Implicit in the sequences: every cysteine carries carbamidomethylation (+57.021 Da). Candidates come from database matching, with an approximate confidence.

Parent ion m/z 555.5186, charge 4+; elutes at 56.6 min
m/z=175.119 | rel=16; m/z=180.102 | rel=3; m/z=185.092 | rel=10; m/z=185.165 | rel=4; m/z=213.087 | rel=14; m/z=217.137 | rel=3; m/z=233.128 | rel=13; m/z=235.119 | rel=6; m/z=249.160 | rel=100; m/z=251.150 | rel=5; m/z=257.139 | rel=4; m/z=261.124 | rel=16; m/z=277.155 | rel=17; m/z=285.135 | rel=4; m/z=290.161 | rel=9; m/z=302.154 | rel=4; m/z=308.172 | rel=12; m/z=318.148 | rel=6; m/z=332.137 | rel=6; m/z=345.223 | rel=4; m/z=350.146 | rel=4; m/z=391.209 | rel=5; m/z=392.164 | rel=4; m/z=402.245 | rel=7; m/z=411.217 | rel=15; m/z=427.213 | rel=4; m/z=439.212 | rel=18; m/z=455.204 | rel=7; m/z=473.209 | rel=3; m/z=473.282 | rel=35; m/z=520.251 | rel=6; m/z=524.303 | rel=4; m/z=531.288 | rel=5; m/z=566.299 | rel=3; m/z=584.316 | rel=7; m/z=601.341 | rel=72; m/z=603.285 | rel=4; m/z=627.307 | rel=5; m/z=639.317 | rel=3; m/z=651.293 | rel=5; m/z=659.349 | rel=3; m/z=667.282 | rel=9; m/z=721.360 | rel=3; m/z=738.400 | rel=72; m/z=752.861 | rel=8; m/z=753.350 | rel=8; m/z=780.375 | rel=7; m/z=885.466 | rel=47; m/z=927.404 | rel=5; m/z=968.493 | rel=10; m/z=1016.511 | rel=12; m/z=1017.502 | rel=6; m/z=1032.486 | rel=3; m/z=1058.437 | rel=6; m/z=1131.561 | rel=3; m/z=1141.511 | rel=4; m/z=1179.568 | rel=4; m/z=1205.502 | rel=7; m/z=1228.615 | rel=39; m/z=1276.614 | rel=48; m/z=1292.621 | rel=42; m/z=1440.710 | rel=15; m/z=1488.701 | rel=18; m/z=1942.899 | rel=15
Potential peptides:
* YLM(ox)GLHPDPYMFHQANLR 98%
Modifications: oxidation on M3 | Chemical formula: C101H147N27O26S2 | Precursor mass error: +0.0 ppm | Share of listed intensity explained: 65% | Protein: Extracellular serine-rich protein (SMACR_08770, A0A8S8ZLK9) | Position in protein: 541-558
Fragment annotation:
y1	175.119
int. PD-CO	185.092
int. PD	213.087
int. HP	235.119
a2	249.160
int. LH	251.150
int. FH-CO	257.139
int. LM(ox)	261.124
b2	277.155
int. FH	285.135
int. GLH	308.172
int. LM(ox)G	318.148
int. HPD	350.146
int. PYM	392.164
y3	402.245
int. M(ox)GLH	455.204
y4	473.282
y5-NH3	584.316
y5	601.341
y6	738.400
y7	885.466
y8	1016.511
y9	1179.568
y10	1276.614
y12	1488.701
y16	1942.899

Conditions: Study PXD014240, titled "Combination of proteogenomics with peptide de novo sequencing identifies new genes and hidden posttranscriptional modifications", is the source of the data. Sample origin: Sordaria macrospora. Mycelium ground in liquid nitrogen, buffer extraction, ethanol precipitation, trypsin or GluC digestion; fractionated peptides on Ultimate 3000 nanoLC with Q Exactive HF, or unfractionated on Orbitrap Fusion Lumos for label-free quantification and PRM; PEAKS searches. Sample details: strain: R19027 (wild type); genotype: wild type; genome: PRJNA391581; material: mycelium; time: 7 days; medium: BMM liquid medium; method: trypsin digestion, pH 8. The peptides result from digestion with trypsin.